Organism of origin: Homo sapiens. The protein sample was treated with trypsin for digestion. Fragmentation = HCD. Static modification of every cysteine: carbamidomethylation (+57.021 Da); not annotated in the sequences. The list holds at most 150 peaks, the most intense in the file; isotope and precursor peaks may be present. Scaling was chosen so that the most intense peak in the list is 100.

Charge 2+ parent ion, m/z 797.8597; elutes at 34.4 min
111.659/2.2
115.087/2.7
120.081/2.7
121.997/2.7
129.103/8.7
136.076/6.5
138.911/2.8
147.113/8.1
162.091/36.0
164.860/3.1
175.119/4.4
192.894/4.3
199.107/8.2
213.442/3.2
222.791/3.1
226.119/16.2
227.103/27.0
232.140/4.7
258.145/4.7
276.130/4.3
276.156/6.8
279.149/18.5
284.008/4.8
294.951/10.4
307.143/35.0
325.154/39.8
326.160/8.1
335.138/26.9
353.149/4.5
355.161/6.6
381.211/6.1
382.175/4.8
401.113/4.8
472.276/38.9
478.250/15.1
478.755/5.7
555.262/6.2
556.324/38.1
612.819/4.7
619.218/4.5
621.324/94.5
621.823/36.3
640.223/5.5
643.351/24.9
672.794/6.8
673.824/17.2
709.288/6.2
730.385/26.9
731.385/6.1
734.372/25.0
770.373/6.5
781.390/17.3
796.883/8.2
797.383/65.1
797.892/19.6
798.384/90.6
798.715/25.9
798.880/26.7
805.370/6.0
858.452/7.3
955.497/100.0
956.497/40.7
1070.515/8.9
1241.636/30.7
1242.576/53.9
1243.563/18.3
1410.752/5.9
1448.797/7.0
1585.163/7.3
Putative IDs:
1. [+42.0106]-FYGDDPQSSPNLGR [confident, 99%]
Formula: C69H99N19O25; Theoretical neutral mass: 1593.7060 Da; Precursor mass error: -0.7 ppm; Intensity explained: 39%; Protein match: Aldehyde dehydrogenase family 3 member B1 (ALDH3B1, P43353); Location: 271-284; Order not shown by the fragments: F1-Y2, G3-D4, P10-L12
Fragment matches: imm(F) at 120.08, imm(Y) at 136.08, a1 at 162.09, y1 at 175.12, internal PQ at 226.12, y2 at 232.14, a2 at 325.15, a2 13C at 326.16, b2-H2O at 335.14, b2 at 353.15, a3 at 382.18, y9 2+ at 478.25, y9 2+ 13C at 478.76, y5 at 556.32, b5 at 640.22, y6 at 643.35, y7 at 730.39, y7 13C at 731.39, y8 at 858.45, y9 at 955.50, y9 13C at 956.50, y10 at 1070.52, y12 at 1242.58